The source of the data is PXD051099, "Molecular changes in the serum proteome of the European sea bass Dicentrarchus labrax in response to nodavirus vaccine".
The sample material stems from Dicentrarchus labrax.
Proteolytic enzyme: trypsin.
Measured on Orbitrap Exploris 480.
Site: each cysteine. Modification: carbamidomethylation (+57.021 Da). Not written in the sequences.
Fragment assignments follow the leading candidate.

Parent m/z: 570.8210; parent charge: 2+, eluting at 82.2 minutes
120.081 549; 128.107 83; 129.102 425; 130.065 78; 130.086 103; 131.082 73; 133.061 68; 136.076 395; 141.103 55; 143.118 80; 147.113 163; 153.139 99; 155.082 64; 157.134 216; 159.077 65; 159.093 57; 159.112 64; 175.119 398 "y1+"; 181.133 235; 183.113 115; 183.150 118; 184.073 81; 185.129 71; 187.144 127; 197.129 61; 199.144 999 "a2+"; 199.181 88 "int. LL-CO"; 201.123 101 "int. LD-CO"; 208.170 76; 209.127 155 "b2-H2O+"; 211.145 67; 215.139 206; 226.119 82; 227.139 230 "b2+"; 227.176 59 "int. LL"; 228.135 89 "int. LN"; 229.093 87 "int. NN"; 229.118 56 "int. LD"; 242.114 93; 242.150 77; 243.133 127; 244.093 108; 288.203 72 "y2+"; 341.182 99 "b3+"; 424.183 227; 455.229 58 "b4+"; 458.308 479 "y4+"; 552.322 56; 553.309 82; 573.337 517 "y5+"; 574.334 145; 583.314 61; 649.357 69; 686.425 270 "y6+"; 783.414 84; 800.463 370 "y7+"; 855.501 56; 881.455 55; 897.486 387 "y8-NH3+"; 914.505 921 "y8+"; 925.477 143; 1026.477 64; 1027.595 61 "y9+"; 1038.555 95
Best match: [Acetyl]-ALNNLDGLLR (prob. 0.85)
PTMs: acetylation on the N-terminus
Bonds covered: 8 of 9
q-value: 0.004
Stretches of unproven order: G7-L8